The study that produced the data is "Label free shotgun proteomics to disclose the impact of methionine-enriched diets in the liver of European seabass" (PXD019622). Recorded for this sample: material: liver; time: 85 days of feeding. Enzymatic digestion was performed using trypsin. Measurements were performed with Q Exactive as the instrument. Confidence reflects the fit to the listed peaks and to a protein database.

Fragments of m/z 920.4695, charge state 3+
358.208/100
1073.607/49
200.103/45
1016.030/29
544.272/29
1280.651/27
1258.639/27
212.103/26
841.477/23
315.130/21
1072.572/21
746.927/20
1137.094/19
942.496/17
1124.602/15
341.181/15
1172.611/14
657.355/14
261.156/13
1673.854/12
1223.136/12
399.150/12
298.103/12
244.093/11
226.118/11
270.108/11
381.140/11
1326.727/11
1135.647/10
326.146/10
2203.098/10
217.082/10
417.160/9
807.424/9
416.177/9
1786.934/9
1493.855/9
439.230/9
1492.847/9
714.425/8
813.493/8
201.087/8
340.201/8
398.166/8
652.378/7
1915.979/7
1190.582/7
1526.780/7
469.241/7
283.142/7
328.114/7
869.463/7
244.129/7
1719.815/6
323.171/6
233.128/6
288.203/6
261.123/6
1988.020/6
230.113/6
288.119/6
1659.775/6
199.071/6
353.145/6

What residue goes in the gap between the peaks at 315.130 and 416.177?
Gap: 101.047 | Match: threonine (T) | Residue mass: 101.048

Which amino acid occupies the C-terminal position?
K, that is, lysine.

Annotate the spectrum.
261.156 -> y2 +NK, 358.208 -> y3 +P, 244.129 -> y4^2 +E, 544.272 -> y5 +G, 657.355 -> y6 +L, 841.477 -> y8 +AL, 1124.602 -> y11 +PAD, 1492.847 -> y14 +VRL, 746.927 -> y14^2, 942.496 -> y17^2 +FED, 1016.030 -> y18^2 +F, 1072.572 -> y19^2 +L, 1172.611 -> y21^2 +AE, 1223.136 -> y22^2 +T, 1280.651 -> y23^2 +D, 200.103 -> b2 +AQ, 315.130 -> b3 +D, 416.177 -> b4 +T, 341.181 -> y3-NH3, 469.241 -> y4-H2O, 298.103 -> b3-NH3, 398.166 -> b4-H2O, 399.150 -> b4-NH3, 199.071 -> int. DT-H2O, 201.087 -> int. AE, 212.103 -> int. PN, 217.082 -> int. DT, 244.093 -> int. QD, 270.108 -> int. DTA-H2O, 288.119 -> int. DTA, 417.160 -> int. DTAE, 1493.855 -> y14 M+1

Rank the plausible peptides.
1. AQDTAELFFEDVRLPADALLGEPNK, probability 99%

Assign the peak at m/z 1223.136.
It is y22^2 at m/z 1223.136: the last 22 residues (TAELFFEDVRLPADALLGEPNK), charge 2+.

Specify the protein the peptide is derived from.
Long-chain specific acyl-CoA dehydrogenase, mitochondrial (acadl, A0A8C4IX49), residues 289 to 313.

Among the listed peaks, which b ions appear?
b2, b3 and b4.

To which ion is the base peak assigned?
The ion at m/z 358.208 is y3, corresponding to the last 3 residues (PNK), charge 1+.